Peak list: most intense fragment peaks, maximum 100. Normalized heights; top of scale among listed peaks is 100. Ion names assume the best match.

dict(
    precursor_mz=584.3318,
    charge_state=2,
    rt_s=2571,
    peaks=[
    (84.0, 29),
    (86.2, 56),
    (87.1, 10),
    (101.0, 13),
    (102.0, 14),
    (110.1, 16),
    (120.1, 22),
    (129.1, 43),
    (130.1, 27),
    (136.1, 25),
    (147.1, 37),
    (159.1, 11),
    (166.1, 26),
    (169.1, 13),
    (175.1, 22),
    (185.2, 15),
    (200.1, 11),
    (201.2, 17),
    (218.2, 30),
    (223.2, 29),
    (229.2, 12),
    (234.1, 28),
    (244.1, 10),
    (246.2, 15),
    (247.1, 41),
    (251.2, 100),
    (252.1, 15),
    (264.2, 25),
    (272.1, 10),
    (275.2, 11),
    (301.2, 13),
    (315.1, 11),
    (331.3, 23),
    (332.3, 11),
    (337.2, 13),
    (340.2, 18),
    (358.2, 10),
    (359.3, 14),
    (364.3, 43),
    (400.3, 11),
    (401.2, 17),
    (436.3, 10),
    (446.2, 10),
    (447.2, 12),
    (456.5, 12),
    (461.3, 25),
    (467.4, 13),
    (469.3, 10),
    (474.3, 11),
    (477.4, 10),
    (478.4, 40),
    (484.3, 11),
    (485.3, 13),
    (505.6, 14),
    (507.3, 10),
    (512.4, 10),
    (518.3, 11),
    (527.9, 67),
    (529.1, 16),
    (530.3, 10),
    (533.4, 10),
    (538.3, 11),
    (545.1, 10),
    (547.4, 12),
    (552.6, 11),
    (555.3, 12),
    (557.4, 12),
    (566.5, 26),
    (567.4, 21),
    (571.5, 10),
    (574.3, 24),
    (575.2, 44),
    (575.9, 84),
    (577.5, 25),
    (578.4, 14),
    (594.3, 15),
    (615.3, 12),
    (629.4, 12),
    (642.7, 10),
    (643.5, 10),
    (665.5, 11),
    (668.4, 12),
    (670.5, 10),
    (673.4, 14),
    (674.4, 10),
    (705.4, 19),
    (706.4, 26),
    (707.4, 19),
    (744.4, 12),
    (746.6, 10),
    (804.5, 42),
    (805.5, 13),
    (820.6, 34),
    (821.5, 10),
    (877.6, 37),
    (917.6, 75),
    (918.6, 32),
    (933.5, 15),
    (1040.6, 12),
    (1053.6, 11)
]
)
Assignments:
| m/z | ion |
|---|---|
| 251.2 | b2 |
| 917.6 | y8 |
| 527.9 | y9^2+ |
| 575.2 | p-H2O^2+ |
| 364.3 | b3 |
| 129.1 | y1-H2O |
| 804.5 | y7 |
| 147.1 | y1 |
| 918.6 | y8 isotope |
| 223.2 | a2 |
| 461.3 | y4 |
| 574.3 | y5 |
| 705.4 | y6 |
| 110.1 | H immonium |
| 805.5 | y7 isotope |
Match: LHLVMINAEK
Conf.: 85%
Other candidates: LHLVMINEAK - 15%
The peaks leave doubt about the order of one residue pair.
Theoretical neutral mass: 1166.6482 Da
Bond coverage: 7 of 9
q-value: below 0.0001
Protein: Thioredoxin, putative (TGME49_209950, A0A125YN61)
Order taken from the database: N7-E9

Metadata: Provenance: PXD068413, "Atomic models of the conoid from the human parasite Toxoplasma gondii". Taxon: Toxoplasma gondii. Enzyme: trypsin. Instrument: Orbitrap Eclipse. Fragment tolerance: 0.5 m/z.